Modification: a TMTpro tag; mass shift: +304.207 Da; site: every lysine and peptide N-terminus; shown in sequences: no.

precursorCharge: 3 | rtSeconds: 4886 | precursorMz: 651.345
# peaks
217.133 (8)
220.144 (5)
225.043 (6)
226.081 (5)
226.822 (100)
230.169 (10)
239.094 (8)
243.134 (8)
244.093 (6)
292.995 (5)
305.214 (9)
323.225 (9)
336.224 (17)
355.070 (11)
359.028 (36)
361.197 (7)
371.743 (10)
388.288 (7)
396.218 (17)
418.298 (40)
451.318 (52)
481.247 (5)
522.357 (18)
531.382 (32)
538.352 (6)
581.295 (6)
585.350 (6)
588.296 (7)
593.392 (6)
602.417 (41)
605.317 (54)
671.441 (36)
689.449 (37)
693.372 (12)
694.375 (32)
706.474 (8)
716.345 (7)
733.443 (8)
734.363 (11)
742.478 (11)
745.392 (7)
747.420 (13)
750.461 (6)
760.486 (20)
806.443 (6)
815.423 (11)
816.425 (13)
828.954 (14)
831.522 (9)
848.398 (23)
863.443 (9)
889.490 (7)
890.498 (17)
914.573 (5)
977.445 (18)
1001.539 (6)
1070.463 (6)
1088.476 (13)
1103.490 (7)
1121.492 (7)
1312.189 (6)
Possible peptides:
1) LLASASQENEPFWR - 0.99
PTMs: only the fixed ones
Elemental formula: C82[13C]7H135N21[15N]2O26
Monoisotopic mass: 1951.0124 Da
Intensity explained: 39%
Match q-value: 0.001
Measured neutral mass: 1951.013 Da
Residues the ladder does not order: S6-Q7, P11-F12, W13-R14
Peak identities:
tag ion: 305.214
y2: 361.197
b1: 418.298
b2: 531.382
y4-17: 588.296
b3: 602.417
y4: 605.317
b4-18: 671.441
b4: 689.449
y5-18: 716.345
y5: 734.363
b5-18: 742.478
b5: 760.486
y6: 848.398
y7: 977.445
y8-17: 1088.476

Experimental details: Proteins were proteolysed with trypsin. Instrument = Orbitrap Fusion Lumos.